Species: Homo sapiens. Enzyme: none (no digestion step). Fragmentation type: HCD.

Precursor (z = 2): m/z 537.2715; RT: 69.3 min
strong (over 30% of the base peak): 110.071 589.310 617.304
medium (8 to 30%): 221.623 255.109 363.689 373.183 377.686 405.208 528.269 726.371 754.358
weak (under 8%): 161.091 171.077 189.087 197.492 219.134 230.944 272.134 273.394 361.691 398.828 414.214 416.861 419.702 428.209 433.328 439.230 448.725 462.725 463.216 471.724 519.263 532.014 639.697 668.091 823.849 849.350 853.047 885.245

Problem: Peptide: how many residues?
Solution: It contains 9 residues.

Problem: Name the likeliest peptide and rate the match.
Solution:
1. DRTPFHTSL | confident

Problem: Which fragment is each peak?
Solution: 110.071 [H immonium], 161.091 [internal-TS-CO], 171.077 [internal-TS-H2O], 189.087 [internal-TS], 219.134 [y2], 255.109 [b2-NH3], 272.134 [b2], 373.183 [b3], 377.686 [b6^2], 428.209 [b7^2], 439.230 [y4-H2O], 463.216 [b8-NH3^2], 471.724 [b8^2], 528.269 [prec-H2O^2], 589.310 [a5], 617.304 [b5], 726.371 [a6], 754.358 [b6]

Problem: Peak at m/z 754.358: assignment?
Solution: The signal at m/z 754.358 is annotated b6: the first 6 residues (DRTPFH), charge 1+.

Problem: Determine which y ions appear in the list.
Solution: y2.

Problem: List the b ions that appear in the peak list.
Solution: b2, b3, b5, b6, b7 and b8.

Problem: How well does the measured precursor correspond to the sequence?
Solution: Calc. m/z 537.2724, error -1.6 ppm.